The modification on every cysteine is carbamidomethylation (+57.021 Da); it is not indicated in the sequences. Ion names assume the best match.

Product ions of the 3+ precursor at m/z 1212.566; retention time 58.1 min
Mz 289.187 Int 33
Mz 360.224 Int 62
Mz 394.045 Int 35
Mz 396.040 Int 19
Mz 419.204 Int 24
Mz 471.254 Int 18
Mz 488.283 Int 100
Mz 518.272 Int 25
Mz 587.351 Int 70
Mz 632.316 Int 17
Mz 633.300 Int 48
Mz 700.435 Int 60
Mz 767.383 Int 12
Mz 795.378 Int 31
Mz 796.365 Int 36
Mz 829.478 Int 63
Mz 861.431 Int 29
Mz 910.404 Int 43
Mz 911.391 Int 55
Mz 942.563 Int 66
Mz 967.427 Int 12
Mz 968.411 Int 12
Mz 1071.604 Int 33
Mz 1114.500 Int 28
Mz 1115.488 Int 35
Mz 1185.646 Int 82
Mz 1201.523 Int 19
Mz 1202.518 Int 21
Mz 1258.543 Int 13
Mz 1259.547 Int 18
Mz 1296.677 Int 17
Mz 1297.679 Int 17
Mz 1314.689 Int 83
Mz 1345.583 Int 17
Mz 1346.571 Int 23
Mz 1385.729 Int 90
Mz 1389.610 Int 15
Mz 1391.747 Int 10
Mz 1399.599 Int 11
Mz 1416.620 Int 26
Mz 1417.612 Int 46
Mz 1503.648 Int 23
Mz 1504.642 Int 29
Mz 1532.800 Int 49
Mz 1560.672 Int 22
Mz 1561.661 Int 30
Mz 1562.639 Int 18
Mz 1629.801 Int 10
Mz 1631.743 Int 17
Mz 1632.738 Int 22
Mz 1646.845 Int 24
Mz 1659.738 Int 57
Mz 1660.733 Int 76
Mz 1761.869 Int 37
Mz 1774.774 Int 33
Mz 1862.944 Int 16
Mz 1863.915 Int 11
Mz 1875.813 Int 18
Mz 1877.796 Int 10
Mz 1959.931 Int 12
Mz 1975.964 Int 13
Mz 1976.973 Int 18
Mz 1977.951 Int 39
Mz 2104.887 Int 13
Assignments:
  289.187 y3
  360.224 y4
  488.283 y5
  587.351 y6
  700.435 y7
  829.478 y8
  942.563 y9
  1071.604 y10
  1185.646 y11
  1314.689 y12
  1385.729 y13
  1532.800 y14
  1646.845 y15
  1976.973 y18
  419.204 b3
  518.272 b4
  632.316 b5
  795.378 b6
  910.404 b7
  967.427 b8
  1114.500 b9
  1201.523 b10
  1258.543 b11
  1345.583 b12
  1416.620 b13
  1503.648 b14
  1560.672 b15
  1659.738 b16
  1774.774 b17
  1875.813 b18
  471.254 y5-NH3
  1296.677 y12-H2O
  1629.801 y15-NH3
  1959.931 y18-NH3
  1399.599 b13-NH3
  767.383 a6
  1631.743 a16
  1202.518 b10 13C
  1259.547 b11 13C
  1297.679 y12-H2O 13C
  1504.642 b14 13C
  1632.738 a16 13C
  1660.733 b16 13C
Best candidate: FDRVNYN(deam)GFSGSASGVN(deam)TNNFAENELELVQAAAK
Estimated probability: 35%
Other candidates: FDRVNYN(deam)GFSGSASGVNTN(deam)NFAENELELVQAAAK (20%); FDRVN(deam)YNGFSGSASGVN(deam)TNNFAENELELVQAAAK (15%); FDRVN(deam)YN(deam)GFSGSASGVNTNNFAENELELVQAAAK (10%); another sequence or form (20%)
The site of the modification is ambiguous.

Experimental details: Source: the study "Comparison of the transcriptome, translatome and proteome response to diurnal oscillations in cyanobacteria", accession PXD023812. The sample originates from Synechocystis sp. PCC 6803 substr. GT-I. Recorded for this sample: strain: PCC 6803 substrain GT-I; material: cells; medium: BG-11; setting: turbidostat photobioreactor, artificial day-night light regime, 7% CO2. Enzyme used for proteolysis: trypsin. MS instrument: Q Exactive HF | fragmentation: HCD.